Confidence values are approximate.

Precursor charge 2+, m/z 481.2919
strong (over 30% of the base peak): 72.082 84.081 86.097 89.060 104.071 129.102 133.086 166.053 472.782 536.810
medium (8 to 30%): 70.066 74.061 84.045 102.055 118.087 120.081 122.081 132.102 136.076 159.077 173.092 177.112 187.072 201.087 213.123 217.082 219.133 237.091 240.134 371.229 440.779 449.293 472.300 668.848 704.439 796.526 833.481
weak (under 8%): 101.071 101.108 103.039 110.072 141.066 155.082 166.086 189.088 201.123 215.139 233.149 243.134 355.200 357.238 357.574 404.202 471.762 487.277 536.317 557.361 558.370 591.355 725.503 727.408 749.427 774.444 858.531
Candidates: {"KEIKLLAM[Oxidation]": "98%"}
Modified residues: oxidation on M8; Elemental formula: C43H80N10O12S; Monoisotopic mass: 960.5678 Da; Precursor mass error: +1.5 ppm; Share of listed intensity explained: 36%; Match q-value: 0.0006; Protein: Condensin-2 complex subunit D3 (NCAPD3, P42695); Position in protein: 1152-1159; Species: Homo sapiens; Observed mass: 960.569 Da
Annotation: immonium E-H2O (84.045); immonium K-NH3 (84.081); immonium L/I (86.097); a1 (101.108); immonium E (102.055); y1 (166.053); y2-CH4SO (173.092); y2 (237.091); b2-H2O (240.134); b3 (371.229); precursor-CH4SO^2 (449.293); precursor-NH3^2 (472.782); y5 (591.355); y6 (704.439); b7 (796.526); y7 (833.481)

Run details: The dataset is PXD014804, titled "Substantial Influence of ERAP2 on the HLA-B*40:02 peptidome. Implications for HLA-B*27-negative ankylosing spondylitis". The sample originates from Homo sapiens. Experimental condition: strain: HMy2.C1R transfected with HLA-B*40:02; material: B lymphoblastoid cells; extract: HLA class I-bound peptides (W6/32 immunoaffinity, acid elution). The experiment did not involve protease digestion of the sample. Fragmentation by HCD; spectra measured on Q Exactive.